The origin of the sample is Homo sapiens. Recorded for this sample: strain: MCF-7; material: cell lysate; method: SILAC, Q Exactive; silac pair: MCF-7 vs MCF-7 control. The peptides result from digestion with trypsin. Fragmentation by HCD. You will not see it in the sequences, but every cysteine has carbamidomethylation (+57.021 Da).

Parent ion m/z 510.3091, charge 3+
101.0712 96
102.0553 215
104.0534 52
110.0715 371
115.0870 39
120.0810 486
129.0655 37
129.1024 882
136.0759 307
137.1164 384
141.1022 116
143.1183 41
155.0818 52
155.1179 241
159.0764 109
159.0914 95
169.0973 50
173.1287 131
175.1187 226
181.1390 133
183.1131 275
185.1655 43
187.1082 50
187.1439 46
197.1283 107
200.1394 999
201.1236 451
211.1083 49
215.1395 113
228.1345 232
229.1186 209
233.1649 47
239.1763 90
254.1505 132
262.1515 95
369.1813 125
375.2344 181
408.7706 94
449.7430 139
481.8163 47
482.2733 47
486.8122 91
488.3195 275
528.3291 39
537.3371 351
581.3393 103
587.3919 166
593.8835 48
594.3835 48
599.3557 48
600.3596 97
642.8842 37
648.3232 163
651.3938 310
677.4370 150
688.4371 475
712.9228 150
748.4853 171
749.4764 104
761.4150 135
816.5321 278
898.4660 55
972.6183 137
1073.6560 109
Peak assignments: 175.1187 [y_1]; 200.1394 [a_2]; 211.1083 [b_2-NH3]; 228.1345 [b_2]; 262.1515 [y_2]; 375.2344 [y_3]; 408.7706 [y_7^2]; 486.8122 [y_9^2]; 488.3195 [y_4]; 528.3291 [y_10-H2O^2]; 537.3371 [y_10^2]; 587.3919 [y_5]; 593.8835 [y_11^2]; 594.3835 [y_11^2 iso1]; 642.8842 [y_12-NH3^2]; 651.3938 [y_12^2]; 688.4371 [y_6]; 816.5321 [y_7]; 972.6183 [y_9]; 1073.6560 [y_10]
Top candidate: NLDITGVKTVLISR
Confidence in the match: very high, 99%
Lower-ranked matches: -
Modified residues: none
Chemical formula: C67H121N19O21
Calculated mass: 1527.8984 Da
Share of listed intensity explained: 38%
Backbone bonds with an ion: 11 of 13
Protein match: SAFB-like transcription modulator (SLTM, Q9NWH9)
Organism: Homo sapiens
Order not shown by the fragments: N1-L2, G6-V7